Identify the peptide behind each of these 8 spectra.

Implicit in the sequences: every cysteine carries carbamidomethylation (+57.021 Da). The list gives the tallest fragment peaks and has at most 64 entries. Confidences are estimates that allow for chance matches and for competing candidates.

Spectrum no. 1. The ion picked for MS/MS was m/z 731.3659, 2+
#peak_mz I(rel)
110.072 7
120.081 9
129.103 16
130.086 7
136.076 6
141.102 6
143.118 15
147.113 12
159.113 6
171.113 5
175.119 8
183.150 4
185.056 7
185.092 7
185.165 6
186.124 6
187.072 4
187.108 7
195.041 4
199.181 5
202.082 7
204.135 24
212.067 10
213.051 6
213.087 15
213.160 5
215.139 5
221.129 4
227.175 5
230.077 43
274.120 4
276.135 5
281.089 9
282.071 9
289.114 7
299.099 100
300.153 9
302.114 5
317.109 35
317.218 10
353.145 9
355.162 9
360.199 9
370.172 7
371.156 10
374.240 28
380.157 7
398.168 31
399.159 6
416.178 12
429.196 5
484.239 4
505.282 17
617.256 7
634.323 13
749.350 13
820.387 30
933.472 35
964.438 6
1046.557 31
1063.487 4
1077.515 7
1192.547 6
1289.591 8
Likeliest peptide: DNSVILADEMGLGK
Conf.: high
PTMs: none
Elemental formula: C61H104N16O23S
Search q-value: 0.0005
Observed mass: 1460.717 Da
Ions assigned:
129.10  y(1)-H2O
130.09  y(1)-NH3
143.12  internal GL-CO
147.11  y(1)
171.11  internal GL
185.17  internal VI-CO
186.12  y(2)-H2O
187.07  internal AD
187.11  y(2)-NH3
199.18  internal IL-CO
202.08  a(2)
204.14  y(2)
212.07  b(2)-H2O
213.05  b(2)-NH3
213.16  internal VI
227.18  internal IL
230.08  b(2)
289.11  a(3)
299.10  b(3)-H2O
317.11  b(3)
317.22  y(3)
374.24  y(4)
398.17  b(4)-H2O
416.18  b(4)
429.20  internal LADE
505.28  y(5)
634.32  y(6)
749.35  y(7)
820.39  y(8)
933.47  y(9)
1046.56  y(10)

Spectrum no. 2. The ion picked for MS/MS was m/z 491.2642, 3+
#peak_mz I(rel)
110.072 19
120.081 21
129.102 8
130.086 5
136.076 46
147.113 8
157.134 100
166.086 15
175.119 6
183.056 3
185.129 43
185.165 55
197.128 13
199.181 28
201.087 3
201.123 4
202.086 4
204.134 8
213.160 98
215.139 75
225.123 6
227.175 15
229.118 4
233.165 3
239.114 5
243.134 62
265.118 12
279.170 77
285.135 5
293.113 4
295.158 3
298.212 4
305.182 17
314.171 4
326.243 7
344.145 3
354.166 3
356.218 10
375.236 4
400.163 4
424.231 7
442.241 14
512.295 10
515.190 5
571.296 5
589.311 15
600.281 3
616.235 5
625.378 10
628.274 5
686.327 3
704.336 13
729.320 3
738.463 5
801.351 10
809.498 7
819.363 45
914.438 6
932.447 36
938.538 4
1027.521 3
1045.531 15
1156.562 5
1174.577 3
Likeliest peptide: ALLELLDDFHTGK
Conf.: high
PTMs: none
Elemental formula: C67H106N16O21
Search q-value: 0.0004
Observed mass: 1470.771 Da
Ions assigned:
110.07  immonium H
120.08  immonium F
129.10  y(1)-H2O
130.09  y(1)-NH3
147.11  y(1)
157.13  a(2)
185.13  b(2)
204.13  y(2)
295.16  y(5)(2+)
298.21  b(3)
305.18  y(3)
344.15  internal LDD
356.22  internal LLE
400.16  internal DFH
424.23  y(4)-H2O
442.24  y(4)
515.19  internal DDFH
571.30  y(5)-H2O
589.31  y(5)
686.33  y(6)-H2O
704.34  y(6)
801.35  y(7)-H2O
819.36  y(7)
914.44  y(8)-H2O
932.45  y(8)
1027.52  y(9)-H2O
1045.53  y(9)
1156.56  y(10)-H2O
1174.58  y(10)

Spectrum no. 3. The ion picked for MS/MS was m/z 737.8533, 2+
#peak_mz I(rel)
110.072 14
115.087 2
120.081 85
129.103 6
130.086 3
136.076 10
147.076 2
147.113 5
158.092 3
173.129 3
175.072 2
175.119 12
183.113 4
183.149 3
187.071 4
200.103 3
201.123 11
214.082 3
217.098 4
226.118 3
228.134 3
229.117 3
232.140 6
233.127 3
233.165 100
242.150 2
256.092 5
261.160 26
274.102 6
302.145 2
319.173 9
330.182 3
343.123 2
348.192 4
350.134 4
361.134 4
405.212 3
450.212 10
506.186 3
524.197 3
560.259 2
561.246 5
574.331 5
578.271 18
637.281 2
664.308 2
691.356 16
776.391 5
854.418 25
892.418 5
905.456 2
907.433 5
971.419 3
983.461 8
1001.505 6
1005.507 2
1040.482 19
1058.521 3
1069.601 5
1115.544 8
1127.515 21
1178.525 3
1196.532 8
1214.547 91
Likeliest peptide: FISSGEYIQMSGR
Conf.: high
PTMs: none
Elemental formula: C64H99N17O21S
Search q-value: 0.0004
Observed mass: 1473.692 Da
Ions assigned:
120.08  immonium F
136.08  immonium Y
147.08  internal SS-CO
158.09  y(1)-NH3
173.13  internal IS-CO
175.07  internal SS
175.12  y(1)
183.11  internal IS-H2O
187.07  internal GE
201.12  internal IS
232.14  y(2)
233.17  a(2)
242.15  internal IQ
256.09  internal SGE-H2O
261.16  b(2)
274.10  internal SGE
302.15  y(3)-NH3
319.17  y(3)
330.18  b(3)-H2O
348.19  b(3)
350.13  internal GEY
361.13  internal SSGE
405.21  internal YIQ
450.21  y(4)
560.26  y(5)-H2O
561.25  y(5)-NH3
578.27  y(5)
691.36  y(6)
854.42  y(7)
983.46  y(8)
1040.48  y(9)
1127.52  y(10)
1196.53  y(11)-H2O
1214.55  y(11)

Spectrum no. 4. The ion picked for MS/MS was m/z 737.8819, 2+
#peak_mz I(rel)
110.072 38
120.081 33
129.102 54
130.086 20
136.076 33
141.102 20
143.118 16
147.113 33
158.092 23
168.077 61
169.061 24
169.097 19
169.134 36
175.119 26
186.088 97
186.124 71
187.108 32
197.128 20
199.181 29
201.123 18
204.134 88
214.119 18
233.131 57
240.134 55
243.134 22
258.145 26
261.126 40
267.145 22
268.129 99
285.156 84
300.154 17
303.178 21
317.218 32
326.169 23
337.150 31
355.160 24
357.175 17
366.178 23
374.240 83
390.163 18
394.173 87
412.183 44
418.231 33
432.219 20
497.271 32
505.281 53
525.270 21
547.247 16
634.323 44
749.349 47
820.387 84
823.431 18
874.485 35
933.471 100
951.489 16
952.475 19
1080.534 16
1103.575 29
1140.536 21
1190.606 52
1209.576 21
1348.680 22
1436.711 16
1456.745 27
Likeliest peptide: QGVSGILADEMGLGK
Conf.: high
PTMs: none
Elemental formula: C62H107N17O22S
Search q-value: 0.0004
Observed mass: 1473.749 Da
Ions assigned:
129.10  y(1)-H2O
130.09  y(1)-NH3
147.11  y(1)
158.09  a(2)
168.08  b(2)-H2O
169.06  b(2)-NH3
186.09  b(2)
186.12  y(2)-H2O
187.11  y(2)-NH3
204.13  y(2)
240.13  internal SGI-H2O
258.15  internal SGI
267.15  b(3)-H2O
268.13  b(3)-NH3
285.16  b(3)
300.15  internal LAD
317.22  y(3)
355.16  b(4)-NH3
374.24  y(4)
412.18  b(5)-NH3
505.28  y(5)
525.27  b(6)-NH3
634.32  y(6)
749.35  y(7)
820.39  y(8)
823.43  b(9)-H2O
933.47  y(9)
952.48  b(10)-H2O
1103.58  y(11)
1140.54  b(12)-H2O
1190.61  y(12)

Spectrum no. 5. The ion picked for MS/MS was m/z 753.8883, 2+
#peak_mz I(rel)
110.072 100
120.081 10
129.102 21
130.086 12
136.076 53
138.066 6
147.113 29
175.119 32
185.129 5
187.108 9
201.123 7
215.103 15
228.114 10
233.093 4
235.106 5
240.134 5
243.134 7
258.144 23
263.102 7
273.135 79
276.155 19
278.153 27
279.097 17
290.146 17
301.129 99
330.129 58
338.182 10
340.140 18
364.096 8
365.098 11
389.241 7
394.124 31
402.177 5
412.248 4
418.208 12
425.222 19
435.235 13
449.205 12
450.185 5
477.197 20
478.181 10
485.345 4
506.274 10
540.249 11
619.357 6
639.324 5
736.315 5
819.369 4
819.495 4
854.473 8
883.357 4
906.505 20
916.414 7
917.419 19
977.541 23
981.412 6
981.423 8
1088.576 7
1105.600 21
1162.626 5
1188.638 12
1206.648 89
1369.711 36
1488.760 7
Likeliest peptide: HYTQASSLLAPYR
Conf.: high
PTMs: none
Elemental formula: C68H103N19O20
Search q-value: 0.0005
Organism: Spodoptera frugiperda
Observed mass: 1505.762 Da
Ions assigned:
110.07  immonium H
136.08  immonium Y
175.12  y(1)
185.13  internal LA
201.12  internal SL
273.14  a(2)
301.13  b(2)
338.18  y(2)
402.18  b(3)
418.21  y(3)-NH3
435.24  y(3)
506.27  y(4)
619.36  y(5)
906.51  y(8)
977.54  y(9)
1088.58  y(10)-NH3
1105.60  y(10)
1188.64  y(11)-H2O
1206.65  y(11)
1369.71  y(12)

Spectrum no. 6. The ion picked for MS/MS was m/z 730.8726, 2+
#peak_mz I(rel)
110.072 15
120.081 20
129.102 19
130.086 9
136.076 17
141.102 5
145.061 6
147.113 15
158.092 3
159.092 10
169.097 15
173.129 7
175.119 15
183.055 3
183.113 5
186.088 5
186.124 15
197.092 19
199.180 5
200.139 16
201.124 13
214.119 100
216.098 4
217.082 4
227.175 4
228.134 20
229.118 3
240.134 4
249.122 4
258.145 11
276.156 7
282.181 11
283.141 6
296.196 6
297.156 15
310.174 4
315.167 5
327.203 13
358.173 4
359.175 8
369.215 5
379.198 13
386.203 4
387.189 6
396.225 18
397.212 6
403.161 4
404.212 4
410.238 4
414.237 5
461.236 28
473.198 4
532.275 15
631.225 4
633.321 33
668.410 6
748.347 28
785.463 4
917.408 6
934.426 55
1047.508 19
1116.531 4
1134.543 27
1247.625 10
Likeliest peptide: VNLSIWDTAGQEK
Conf.: high
PTMs: none
Elemental formula: C64H101N17O22
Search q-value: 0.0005
Observed mass: 1459.731 Da
Ions assigned:
129.10  y(1)-H2O
130.09  y(1)-NH3
147.11  y(1)
158.09  internal GQ-CO
159.09  immonium W
173.13  internal LS-CO
183.11  internal LS-H2O
186.09  internal GQ
186.12  a(2)
197.09  b(2)-NH3
200.14  internal NL-CO
201.12  internal LS
214.12  b(2)
217.08  internal DT
228.13  internal NL
258.15  y(2)-H2O
276.16  y(2)
297.16  internal NLS-H2O
310.17  b(3)-NH3
315.17  internal NLS
327.20  b(3)
358.17  internal TAGQ
386.20  y(3)-H2O
387.19  y(3)-NH3
396.23  b(4)-H2O
397.21  b(4)-NH3
403.16  internal WDT
404.21  y(3)
414.24  b(4)
461.24  y(4)
532.28  y(5)
633.32  y(6)
748.35  y(7)
917.41  y(8)-NH3
934.43  y(8)
1047.51  y(9)
1116.53  y(10)-H2O
1134.54  y(10)
1247.63  y(11)

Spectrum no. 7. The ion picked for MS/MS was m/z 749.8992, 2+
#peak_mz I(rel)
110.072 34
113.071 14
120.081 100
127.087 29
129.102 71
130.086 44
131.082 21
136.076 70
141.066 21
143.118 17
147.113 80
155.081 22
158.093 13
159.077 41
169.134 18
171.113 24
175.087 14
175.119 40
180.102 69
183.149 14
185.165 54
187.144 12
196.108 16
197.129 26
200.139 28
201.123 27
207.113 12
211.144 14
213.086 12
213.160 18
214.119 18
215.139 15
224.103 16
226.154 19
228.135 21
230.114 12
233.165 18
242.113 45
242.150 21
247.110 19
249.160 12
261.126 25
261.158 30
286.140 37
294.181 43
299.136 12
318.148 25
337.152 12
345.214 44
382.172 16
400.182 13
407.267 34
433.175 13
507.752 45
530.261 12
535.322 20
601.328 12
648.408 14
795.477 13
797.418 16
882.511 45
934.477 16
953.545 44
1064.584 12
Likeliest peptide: GTTGTQASFLQLFK
Conf.: high
PTMs: none
Elemental formula: C68H107N17O21
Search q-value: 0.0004
Observed mass: 1497.784 Da
Ions assigned:
120.08  immonium F
129.10  y(1)-H2O
130.09  y(1)-NH3
131.08  a(2)
141.07  b(2)-H2O
147.11  y(1)
159.08  b(2)
242.11  b(3)-H2O
294.18  y(2)
299.14  b(4)-H2O
400.18  b(5)-H2O
407.27  y(3)
535.32  y(4)
648.41  y(5)
795.48  y(6)
882.51  y(7)
953.55  y(8)
1064.58  y(9)-NH3

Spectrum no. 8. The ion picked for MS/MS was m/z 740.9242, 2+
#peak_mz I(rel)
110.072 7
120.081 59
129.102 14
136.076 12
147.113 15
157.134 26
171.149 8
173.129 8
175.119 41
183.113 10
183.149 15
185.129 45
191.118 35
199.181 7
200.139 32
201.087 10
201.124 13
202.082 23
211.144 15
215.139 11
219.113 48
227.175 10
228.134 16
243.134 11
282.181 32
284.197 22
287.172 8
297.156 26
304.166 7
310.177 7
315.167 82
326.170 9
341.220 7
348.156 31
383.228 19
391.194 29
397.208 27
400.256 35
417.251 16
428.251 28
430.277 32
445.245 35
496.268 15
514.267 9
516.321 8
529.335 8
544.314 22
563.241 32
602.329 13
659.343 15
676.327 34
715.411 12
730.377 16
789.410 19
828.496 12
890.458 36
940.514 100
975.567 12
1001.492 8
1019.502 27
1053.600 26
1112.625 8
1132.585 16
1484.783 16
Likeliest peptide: LSNILPLAYVSYK
Conf.: high
PTMs: none
Elemental formula: C71H113N15O19
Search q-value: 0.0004
Observed mass: 1479.834 Da
Ions assigned:
129.10  y(1)-H2O
136.08  immonium Y
147.11  y(1)
173.13  a(2)
183.11  b(2)-H2O
201.12  b(2)
282.18  internal PLA
287.17  a(3)
297.16  b(3)-H2O
310.18  y(2)
315.17  b(3)
341.22  internal NIL
397.21  y(3)
400.26  a(4)
428.25  b(4)
445.25  internal PLAY
544.31  internal PLAYV
659.34  y(5)
730.38  y(6)
940.51  y(8)
1053.60  y(9)

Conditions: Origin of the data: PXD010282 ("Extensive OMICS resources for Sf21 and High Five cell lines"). The study's record names Spodoptera frugiperda and Trichoplusia ni. The sample was digested using trypsin. These are deconvoluted peaks, so an ion of higher charge, the precursor included, can appear at its 1+ m/z.